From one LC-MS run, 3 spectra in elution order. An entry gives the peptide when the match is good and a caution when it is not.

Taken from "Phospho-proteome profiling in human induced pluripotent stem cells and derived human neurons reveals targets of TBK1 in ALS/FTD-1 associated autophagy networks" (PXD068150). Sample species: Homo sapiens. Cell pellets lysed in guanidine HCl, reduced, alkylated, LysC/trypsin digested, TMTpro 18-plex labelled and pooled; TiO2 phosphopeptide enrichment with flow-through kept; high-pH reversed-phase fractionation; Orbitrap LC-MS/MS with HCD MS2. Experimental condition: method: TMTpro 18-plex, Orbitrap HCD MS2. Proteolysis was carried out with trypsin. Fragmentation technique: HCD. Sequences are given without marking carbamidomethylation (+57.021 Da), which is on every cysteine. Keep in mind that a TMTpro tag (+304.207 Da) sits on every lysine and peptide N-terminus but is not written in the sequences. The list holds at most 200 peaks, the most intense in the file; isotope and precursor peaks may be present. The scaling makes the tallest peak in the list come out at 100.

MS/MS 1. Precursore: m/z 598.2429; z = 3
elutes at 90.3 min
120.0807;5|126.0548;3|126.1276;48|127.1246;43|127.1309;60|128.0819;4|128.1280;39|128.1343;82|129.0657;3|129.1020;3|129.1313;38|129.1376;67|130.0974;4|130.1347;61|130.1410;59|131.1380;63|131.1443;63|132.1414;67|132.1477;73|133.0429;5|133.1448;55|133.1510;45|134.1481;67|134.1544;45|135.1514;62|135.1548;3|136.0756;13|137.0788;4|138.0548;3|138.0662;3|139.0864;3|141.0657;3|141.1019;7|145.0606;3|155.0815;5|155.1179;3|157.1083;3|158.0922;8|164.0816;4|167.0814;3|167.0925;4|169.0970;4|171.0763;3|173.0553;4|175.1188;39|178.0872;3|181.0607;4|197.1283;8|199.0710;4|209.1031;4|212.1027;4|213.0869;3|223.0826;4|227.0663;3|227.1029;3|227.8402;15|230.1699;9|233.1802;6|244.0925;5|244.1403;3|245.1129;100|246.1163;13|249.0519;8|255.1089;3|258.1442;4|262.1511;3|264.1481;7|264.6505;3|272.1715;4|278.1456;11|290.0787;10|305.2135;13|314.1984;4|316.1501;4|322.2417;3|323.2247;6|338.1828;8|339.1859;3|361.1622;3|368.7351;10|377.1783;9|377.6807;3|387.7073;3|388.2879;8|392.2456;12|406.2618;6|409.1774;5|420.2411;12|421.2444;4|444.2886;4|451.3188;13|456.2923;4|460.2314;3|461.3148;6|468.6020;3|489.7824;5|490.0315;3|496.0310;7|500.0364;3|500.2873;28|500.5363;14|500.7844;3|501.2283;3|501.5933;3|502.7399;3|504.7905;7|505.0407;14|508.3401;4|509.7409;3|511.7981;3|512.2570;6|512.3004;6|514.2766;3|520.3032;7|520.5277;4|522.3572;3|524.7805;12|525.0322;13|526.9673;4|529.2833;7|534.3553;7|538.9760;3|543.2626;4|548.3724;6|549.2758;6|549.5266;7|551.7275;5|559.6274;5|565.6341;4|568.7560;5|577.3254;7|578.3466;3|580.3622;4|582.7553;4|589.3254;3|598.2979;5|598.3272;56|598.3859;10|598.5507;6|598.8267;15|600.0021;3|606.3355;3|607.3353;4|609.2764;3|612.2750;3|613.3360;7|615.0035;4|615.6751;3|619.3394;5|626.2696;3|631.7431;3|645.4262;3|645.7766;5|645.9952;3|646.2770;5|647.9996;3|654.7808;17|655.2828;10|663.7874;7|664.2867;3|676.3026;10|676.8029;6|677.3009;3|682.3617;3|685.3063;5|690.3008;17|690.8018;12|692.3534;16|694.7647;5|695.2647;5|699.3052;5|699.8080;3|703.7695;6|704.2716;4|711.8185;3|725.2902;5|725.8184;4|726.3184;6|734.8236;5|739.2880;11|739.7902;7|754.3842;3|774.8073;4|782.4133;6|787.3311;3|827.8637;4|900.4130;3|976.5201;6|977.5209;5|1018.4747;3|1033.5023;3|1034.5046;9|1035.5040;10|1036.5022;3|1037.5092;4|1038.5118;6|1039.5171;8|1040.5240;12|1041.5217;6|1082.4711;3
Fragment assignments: 245.1129 y2; 316.1501 y3; 461.3148 b1; 551.7275 b6(2+); 631.7431 b7(2+); 703.7695 b9(2+); 739.2880 b10(2+); 774.8073 b11(2+); 227.1029 y2-H2O; 314.1984 b3-H3PO4(2+); 502.7399 b6-H3PO4(2+); 582.7553 b7-H3PO4(2+); 626.2696 b8-H3PO4(2+); 654.7808 b9-H3PO4(2+); 694.7647 b9-H2O(2+); 690.3008 b10-H3PO4(2+); 725.8184 b11-H3PO4(2+); 133.0429 immonium C(cam); 305.2135 whole tag; 126.1276 reporter ion; 127.1246 reporter ion; 127.1309 reporter ion; 128.1280 reporter ion; 128.1343 reporter ion; 129.1313 reporter ion; 129.1376 reporter ion; 130.1347 reporter ion; 130.1410 reporter ion; 131.1380 reporter ion; 131.1443 reporter ion; 132.1414 reporter ion; 132.1477 reporter ion; 133.1448 reporter ion; 133.1510 reporter ion; 134.1481 reporter ion; 134.1544 reporter ion; 135.1514 reporter ion; 135.1548 reporter ion; 246.1163 y2 13C; 655.2828 b9-H3PO4(2+) 13C; 690.8018 b10-H3PO4(2+) 13C; 695.2647 b9-H2O(2+) 13C; 704.2716 b9(2+) 13C; 726.3184 b11-H3PO4(2+) 13C; 739.7902 b10(2+) 13C
Leading candidate: RPS(+79.97)CCGCSGAAPE [95%]

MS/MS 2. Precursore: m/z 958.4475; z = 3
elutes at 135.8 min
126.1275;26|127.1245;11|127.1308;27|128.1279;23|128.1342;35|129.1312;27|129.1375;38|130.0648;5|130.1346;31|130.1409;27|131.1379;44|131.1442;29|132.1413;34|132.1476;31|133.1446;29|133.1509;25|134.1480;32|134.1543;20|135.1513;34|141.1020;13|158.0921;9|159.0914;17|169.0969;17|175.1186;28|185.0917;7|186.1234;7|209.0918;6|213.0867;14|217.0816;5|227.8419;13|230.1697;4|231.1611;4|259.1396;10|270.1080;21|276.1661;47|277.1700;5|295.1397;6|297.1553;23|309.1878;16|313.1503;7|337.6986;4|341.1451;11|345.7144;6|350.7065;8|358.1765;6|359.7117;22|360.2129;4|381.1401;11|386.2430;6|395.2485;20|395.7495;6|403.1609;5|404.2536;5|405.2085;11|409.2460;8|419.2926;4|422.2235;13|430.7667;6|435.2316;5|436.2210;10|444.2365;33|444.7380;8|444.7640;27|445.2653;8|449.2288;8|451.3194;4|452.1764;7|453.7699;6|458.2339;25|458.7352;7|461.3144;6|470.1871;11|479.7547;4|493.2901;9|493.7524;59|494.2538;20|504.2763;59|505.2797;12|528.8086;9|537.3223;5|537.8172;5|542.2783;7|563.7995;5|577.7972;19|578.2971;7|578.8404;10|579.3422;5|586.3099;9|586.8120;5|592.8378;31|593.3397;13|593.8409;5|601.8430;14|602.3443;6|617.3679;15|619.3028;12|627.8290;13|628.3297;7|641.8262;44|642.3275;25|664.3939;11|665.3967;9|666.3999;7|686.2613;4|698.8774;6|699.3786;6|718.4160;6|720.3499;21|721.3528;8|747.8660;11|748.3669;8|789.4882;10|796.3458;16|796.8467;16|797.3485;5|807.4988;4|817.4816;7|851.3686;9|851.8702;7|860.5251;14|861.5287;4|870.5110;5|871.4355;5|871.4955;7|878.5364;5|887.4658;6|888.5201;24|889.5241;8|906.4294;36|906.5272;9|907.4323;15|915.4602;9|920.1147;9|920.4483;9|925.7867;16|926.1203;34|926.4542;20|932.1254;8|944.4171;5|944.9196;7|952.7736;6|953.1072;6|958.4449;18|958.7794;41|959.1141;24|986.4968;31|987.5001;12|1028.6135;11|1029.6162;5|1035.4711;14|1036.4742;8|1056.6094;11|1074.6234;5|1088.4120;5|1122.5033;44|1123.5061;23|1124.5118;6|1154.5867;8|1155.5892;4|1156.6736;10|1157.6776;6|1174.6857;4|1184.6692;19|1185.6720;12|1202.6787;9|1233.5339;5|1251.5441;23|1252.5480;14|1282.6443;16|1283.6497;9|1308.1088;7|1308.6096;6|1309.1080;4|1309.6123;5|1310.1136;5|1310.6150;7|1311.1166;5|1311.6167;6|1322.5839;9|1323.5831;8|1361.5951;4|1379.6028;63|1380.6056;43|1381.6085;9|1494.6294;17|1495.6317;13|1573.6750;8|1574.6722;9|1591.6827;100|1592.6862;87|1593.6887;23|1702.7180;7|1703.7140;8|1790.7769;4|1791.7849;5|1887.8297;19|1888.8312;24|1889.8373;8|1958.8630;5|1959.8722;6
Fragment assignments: 175.1186 y1; 276.1661 y2; 405.2085 y3; 504.2763 y4; 619.3028 y5; 720.3499 y6; 906.4294 y7; 1035.4711 y8; 1122.5033 y9; 1251.5441 y10; 1322.5839 y11; 1379.6028 y12; 1494.6294 y13; 1591.6827 y14; 796.3458 y14(2+); 1790.7769 y16; 1887.8297 y17; 944.4171 y17(2+); 1958.8630 y18; 461.3144 b1; 231.1611 b1(2+); 358.1765 b3(2+); 915.4602 b5; 458.2339 b5(2+); 986.4968 b6; 493.7524 b6(2+); 542.2783 b7(2+); 1154.5867 b8; 577.7972 b8(2+); 1282.6443 b9; 641.8262 b9(2+); 747.8660 b11(2+); 158.0921 y1-NH3; 259.1396 y2-NH3; 1233.5339 y10-H2O; 1361.5951 y12-H2O; 1573.6750 y14-H2O; 1702.7180 y15-NH3; 851.3686 y15-H2O(2+); 617.3679 b3-H3PO4; 309.1878 b3-H3PO4(2+); 718.4160 b4-H3PO4; 359.7117 b4-H3PO4(2+); 817.4816 b5-H3PO4; 409.2460 b5-H3PO4(2+); 449.2288 b5-H2O(2+); 888.5201 b6-H3PO4; 444.7640 b6-H3PO4(2+); 493.2901 b7-H3PO4(2+); 1056.6094 b8-H3PO4; 528.8086 b8-H3PO4(2+); 1184.6692 b9-H3PO4; 592.8378 b9-H3PO4(2+); 698.8774 b11-H3PO4(2+); 887.4658 a5; 925.7867 prec-H3PO4(3+); 952.7736 prec-NH3(3+); 958.4449 prec(3+); 141.1020 internal-AP-CO; 169.0969 internal-AP; 185.0917 internal-PD-CO; 213.0867 internal-PD; 217.0816 internal-ES; 270.1080 internal-PDG; 297.1553 internal-PAQ; 341.1451 internal-QPD; 403.1609 internal-SEW; 470.1871 internal-PDGAE; 159.0914 immonium W; 126.1275 reporter ion; 127.1245 reporter ion; 127.1308 reporter ion; 128.1279 reporter ion; 128.1342 reporter ion; 129.1312 reporter ion; 129.1375 reporter ion; 130.1346 reporter ion; 130.1409 reporter ion; 131.1379 reporter ion; 131.1442 reporter ion; 132.1413 reporter ion; 132.1476 reporter ion; 133.1446 reporter ion; 133.1509 reporter ion; 134.1480 reporter ion; 134.1543 reporter ion; 135.1513 reporter ion; 277.1700 y2 13C; 360.2129 b4-H3PO4(2+) 13C; 445.2653 b6-H3PO4(2+) 13C; 458.7352 b5(2+) 13C; 494.2538 b6(2+) 13C; 505.2797 y4 13C; 578.2971 b8(2+) 13C; 593.3397 b9-H3PO4(2+) 13C; 593.8409 b9-H3PO4(2+) 13C2; 642.3275 b9(2+) 13C; 699.3786 b11-H3PO4(2+) 13C; 721.3528 y6 13C; 748.3669 b11(2+) 13C; 796.8467 y14(2+) 13C; 797.3485 y14(2+) 13C2; 851.8702 y15-H2O(2+) 13C; 889.5241 b6-H3PO4 13C; 907.4323 y7 13C; 926.1203 prec-H3PO4(3+) 13C; 926.4542 prec-H3PO4(3+) 13C2; 944.9196 y17(2+) 13C; 953.1072 prec-NH3(3+) 13C; 958.7794 prec(3+) 13C; 959.1141 prec(3+) 13C2; 987.5001 b6 13C; 1036.4742 y8 13C; 1123.5061 y9 13C; 1124.5118 y9 13C2; 1155.5892 b8 13C; 1185.6720 b9-H3PO4 13C; 1252.5480 y10 13C; 1283.6497 b9 13C; 1323.5831 y11 13C; 1380.6056 y12 13C; 1381.6085 y12 13C2; 1495.6317 y13 13C; 1574.6722 y14-H2O 13C; 1592.6862 y14 13C; 1593.6887 y14 13C2; 1703.7140 y15-NH3 13C; 1791.7849 y16 13C; 1888.8312 y17 13C; 1889.8373 y17 13C2; 1959.8722 y18 13C
Leading candidate: RSS(+79.97)TVAPAQPDGAESEWTDVETR [70%] / RS(+79.97)STVAPAQPDGAESEWTDVETR [30%]

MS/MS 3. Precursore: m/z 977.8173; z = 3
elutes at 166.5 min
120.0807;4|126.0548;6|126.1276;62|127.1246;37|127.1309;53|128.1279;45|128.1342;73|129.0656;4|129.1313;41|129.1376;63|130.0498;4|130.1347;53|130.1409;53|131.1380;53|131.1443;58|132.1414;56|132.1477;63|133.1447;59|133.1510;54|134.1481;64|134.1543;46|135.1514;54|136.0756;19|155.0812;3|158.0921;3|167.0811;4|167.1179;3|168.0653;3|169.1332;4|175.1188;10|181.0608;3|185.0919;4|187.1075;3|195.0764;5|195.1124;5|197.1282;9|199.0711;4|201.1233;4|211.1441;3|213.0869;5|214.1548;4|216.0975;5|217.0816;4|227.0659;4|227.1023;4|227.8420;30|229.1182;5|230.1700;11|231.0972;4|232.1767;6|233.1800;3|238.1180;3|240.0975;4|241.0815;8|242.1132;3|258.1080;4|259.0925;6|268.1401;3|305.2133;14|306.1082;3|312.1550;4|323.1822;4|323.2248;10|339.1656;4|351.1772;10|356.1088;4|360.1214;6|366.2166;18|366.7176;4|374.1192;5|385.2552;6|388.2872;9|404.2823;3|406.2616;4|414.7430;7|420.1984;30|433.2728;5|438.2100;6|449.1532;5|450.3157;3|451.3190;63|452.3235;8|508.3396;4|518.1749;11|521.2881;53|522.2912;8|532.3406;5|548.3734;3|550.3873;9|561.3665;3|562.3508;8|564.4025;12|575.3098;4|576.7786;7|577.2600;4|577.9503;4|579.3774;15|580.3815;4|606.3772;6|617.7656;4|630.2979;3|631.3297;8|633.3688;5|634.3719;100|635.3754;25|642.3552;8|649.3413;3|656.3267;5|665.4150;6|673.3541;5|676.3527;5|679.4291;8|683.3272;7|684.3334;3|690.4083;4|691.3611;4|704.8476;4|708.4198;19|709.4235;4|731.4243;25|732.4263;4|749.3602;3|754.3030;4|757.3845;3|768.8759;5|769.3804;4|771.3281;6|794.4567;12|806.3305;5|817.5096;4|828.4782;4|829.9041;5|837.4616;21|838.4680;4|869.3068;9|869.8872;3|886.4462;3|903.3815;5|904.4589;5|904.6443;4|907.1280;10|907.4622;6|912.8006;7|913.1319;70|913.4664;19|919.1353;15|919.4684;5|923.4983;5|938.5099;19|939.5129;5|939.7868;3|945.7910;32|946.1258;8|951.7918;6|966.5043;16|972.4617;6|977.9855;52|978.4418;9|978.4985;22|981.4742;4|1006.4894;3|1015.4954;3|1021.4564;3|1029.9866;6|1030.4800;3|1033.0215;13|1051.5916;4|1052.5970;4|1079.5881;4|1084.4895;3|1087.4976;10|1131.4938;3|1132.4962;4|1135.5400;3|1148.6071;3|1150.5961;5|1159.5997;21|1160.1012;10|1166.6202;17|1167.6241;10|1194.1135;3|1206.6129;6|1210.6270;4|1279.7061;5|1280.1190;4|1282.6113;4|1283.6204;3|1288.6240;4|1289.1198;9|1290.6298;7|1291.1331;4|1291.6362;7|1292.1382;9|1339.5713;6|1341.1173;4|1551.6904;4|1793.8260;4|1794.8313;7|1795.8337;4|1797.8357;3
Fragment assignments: 451.3190 y1; 579.3774 y2; 708.4198 y3; 837.4616 y4; 938.5099 y5; 1051.5916 y6; 1166.6202 y7; 1279.7061 y8; 406.2616 b1; 521.2881 b2; 634.3719 b3; 731.4243 b4; 828.4782 b5; 561.3665 y2-H2O; 562.3508 y2-NH3; 690.4083 y3-H2O; 1148.6071 y7-H2O; 1210.6270 b9-H3PO4; 606.3772 a3; 305.2133 whole tag; 126.1276 reporter ion; 127.1246 reporter ion; 127.1309 reporter ion; 128.1279 reporter ion; 128.1342 reporter ion; 129.1313 reporter ion; 129.1376 reporter ion; 130.1347 reporter ion; 130.1409 reporter ion; 131.1380 reporter ion; 131.1443 reporter ion; 132.1414 reporter ion; 132.1477 reporter ion; 133.1447 reporter ion; 133.1510 reporter ion; 134.1481 reporter ion; 134.1543 reporter ion; 135.1514 reporter ion; 452.3235 y1 13C; 522.2912 b2 13C; 580.3815 y2 13C; 635.3754 b3 13C; 709.4235 y3 13C; 732.4263 b4 13C; 838.4680 y4 13C; 939.5129 y5 13C; 1052.5970 y6 13C; 1167.6241 y7 13C
Leading candidate: TDLPPPS(+79.97)SESEQIDLTEEQK [45%] / TDLPPPSS(+79.97)ESEQIDLTEEQK [30%] / TDLPPPSSES(+79.97)EQIDLTEEQK [20%]